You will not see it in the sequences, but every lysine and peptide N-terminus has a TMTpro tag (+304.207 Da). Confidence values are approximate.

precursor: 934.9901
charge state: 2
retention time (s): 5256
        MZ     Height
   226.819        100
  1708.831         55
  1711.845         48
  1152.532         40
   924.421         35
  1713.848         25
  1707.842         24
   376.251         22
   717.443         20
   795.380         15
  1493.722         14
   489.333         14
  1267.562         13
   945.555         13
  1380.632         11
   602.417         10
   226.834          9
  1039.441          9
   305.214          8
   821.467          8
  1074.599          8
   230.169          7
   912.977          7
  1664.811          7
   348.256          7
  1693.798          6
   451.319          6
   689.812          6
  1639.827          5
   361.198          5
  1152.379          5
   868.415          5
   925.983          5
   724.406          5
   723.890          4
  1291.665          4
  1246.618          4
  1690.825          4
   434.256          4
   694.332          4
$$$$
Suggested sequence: ALLDIDETMTTWR
Chance of being right: 99%
Modified residues: only the fixed ones
Precursor error: -1.0 ppm
Explained intensity: 42%
Protein: Tryptophan 2,3-dioxygenase (kynA, Q6MM37)
Taxon: Bdellovibrio bacteriovorus
Order taken from the database: M9-T11, W12-R13
Assigned peaks: whole tag (305.214), a1 (348.256), y2 (361.198), b1 (376.251), b2 (489.333), b3 (602.417), y5 (694.332), b4 (717.443), y6 (795.380), y7 (924.421), precursor-H2O^2 (925.983), b6 (945.555), y8 (1039.441), b7 (1074.599), y9 (1152.532), y10 (1267.562), y11 (1380.632), y12 (1493.722)

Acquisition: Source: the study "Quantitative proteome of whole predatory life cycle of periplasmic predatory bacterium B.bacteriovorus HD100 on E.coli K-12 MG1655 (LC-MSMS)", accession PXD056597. The sample was sourced from Bdellovibrio bacteriovorus HD100. Sample details: strain: HD100 and K-12 MG1655; material: cell pellet; genotype: wild type; medium: Ca/HEPES buffer. Proteins were proteolysed with trypsin. Recorded on Orbitrap Fusion Lumos.